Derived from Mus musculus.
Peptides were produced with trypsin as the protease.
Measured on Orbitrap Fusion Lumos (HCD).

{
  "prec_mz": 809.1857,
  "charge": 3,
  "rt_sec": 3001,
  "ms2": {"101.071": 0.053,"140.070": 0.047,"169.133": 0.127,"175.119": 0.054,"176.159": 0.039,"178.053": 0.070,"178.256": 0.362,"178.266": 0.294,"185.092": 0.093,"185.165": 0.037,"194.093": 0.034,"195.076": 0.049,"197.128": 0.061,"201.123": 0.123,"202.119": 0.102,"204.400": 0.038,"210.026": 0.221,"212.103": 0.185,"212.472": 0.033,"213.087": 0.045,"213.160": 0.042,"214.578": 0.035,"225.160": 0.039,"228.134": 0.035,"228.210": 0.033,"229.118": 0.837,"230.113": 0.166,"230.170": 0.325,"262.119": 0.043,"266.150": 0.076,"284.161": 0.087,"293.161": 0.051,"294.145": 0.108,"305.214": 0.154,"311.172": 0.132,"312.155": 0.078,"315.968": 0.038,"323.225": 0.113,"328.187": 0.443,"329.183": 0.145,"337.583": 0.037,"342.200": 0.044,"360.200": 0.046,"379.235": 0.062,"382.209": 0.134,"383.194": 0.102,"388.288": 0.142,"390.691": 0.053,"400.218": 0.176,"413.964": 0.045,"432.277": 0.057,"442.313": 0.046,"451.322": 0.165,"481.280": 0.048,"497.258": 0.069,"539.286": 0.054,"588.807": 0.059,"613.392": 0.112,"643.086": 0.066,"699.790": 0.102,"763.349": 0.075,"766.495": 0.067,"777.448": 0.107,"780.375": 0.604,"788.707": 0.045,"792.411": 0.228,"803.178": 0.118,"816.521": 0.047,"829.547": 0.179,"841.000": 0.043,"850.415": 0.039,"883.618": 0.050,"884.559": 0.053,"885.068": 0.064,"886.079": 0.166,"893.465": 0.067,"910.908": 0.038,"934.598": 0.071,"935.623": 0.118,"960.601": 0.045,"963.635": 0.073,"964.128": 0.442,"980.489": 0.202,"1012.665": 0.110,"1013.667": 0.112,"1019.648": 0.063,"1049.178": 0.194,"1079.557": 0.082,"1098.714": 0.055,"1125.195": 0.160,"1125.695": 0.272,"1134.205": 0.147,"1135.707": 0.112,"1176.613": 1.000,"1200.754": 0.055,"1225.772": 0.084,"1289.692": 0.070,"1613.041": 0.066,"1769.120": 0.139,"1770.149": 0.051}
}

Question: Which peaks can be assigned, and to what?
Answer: 451.322 is y1, 883.618 is y2, 442.313 is y2^2, 1012.665 is y3, 1225.772 is y5, 613.392 is y5^2, 829.547 is y6^2, 886.079 is y7^2, 935.623 is y8^2, 964.128 is y9^2, 1013.667 is y10^2, 1049.178 is y11^2, 699.790 is y11^3, 1098.714 is y12^2, 766.495 is y13^3, 230.113 is b2, 329.183 is b3, 400.218 is b4, 1200.754 is b9, 212.103 is b2-18, 213.087 is b2-17, 311.172 is b3-18, 312.155 is b3-17, 382.209 is b4-18, 383.194 is b4-17, 481.280 is b5-18, 539.286 is b6-17, 101.071 is a1, 202.119 is a2, 803.178 is precursor-18^3, 228.134 is int. AVG, 305.214 is cleaved tag

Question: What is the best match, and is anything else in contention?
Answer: QTVAVGVIK[TMTpro]NVEK[TMTpro]K[TMTpro], probability 0.99